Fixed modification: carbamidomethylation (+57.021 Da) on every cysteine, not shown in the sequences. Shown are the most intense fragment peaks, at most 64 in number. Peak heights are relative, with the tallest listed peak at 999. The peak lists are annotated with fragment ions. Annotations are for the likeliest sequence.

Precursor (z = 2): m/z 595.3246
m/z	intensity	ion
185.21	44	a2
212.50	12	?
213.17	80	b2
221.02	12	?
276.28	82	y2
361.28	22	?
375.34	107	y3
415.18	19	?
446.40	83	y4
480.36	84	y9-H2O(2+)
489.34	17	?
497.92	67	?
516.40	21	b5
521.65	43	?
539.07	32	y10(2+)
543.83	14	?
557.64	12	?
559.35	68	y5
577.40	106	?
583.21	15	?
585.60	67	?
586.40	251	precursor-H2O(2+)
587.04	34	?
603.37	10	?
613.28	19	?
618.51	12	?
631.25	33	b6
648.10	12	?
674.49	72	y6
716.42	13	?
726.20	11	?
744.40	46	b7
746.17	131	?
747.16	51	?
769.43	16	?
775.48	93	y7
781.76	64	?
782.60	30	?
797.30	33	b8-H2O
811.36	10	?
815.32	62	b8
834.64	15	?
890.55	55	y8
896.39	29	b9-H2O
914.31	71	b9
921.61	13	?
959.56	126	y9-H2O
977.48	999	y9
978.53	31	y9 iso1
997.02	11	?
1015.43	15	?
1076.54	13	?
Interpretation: LVSDTDLAVTR
Probability: 0.99
PTMs: none
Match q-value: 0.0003
Residues the ladder does not order: T10-R11

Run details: The sample was obtained from Oryza sativa. Experimental condition: material: undifferentiated cultured cells; extract: tryptic digest. The peptides result from digestion with trypsin. Mass spectrometer used: LTQ Orbitrap. Fragment tolerance: 0.5 m/z.